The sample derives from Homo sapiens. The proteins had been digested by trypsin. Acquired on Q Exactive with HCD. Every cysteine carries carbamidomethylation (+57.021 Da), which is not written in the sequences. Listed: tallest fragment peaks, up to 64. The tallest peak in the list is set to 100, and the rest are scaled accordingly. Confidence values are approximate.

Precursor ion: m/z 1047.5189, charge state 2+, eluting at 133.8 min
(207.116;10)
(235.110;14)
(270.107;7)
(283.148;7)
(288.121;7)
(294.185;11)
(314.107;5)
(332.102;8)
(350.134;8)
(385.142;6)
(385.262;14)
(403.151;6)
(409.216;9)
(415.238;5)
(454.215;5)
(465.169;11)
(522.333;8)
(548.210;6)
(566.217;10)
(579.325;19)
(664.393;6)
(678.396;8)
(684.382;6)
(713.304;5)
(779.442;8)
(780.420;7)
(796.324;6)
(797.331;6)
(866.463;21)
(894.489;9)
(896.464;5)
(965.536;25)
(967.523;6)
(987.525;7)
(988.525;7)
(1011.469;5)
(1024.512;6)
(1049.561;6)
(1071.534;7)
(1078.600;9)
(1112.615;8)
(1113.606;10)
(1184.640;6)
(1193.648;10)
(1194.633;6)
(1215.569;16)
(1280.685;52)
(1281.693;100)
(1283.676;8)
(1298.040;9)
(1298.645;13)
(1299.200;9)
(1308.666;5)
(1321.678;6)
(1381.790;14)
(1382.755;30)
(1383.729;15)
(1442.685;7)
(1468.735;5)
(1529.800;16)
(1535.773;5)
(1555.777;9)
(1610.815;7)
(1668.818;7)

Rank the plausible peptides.
YADDTFTPAFVSTVGIDFK
P(correct): 0.99

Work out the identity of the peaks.
a2 at 207.116; b2 at 235.110; y2 at 294.185; b3 at 350.134; internal ADDT at 403.151; y3 at 409.216; internal PAFV at 415.238; b4 at 465.169; b5-H2O at 548.210; b5 at 566.217; y5 at 579.325; y6 at 678.396; y7 at 779.442; b7-H2O at 796.324; b7-H2O M+1 at 797.331; y8 at 866.463; y9 at 965.536; y10 at 1112.615; y12 at 1280.685

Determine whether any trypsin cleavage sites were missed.
Zero missed sites.

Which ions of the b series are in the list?
b2, b3, b4 and b5.

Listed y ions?
y2, y3, y5, y6, y7, y8, y9, y10 and y12.

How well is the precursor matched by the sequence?
The calculated m/z is 1047.5069, so the error is +11.4 ppm.